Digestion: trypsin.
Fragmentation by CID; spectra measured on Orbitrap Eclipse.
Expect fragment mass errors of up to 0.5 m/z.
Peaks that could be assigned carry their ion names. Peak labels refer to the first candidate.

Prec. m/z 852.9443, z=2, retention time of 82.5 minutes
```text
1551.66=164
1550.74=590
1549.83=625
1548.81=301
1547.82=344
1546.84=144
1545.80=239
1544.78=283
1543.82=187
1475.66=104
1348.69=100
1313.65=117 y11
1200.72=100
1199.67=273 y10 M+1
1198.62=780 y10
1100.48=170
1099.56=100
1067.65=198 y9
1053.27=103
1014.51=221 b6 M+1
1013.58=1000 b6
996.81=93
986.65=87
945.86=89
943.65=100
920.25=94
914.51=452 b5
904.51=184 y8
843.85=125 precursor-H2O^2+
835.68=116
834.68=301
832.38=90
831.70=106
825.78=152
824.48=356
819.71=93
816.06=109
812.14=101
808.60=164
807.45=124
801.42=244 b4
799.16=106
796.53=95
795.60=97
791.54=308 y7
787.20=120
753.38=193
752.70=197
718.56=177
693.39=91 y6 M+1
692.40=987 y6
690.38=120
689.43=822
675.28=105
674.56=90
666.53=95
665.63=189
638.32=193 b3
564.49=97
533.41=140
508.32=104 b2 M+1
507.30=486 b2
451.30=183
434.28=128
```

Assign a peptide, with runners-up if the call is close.
1. [TMTpro]-SDMYLVPAAMFR (confidence 99%)

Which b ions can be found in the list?
b2, b3, b4, b5 and b6.

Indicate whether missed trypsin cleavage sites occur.
No.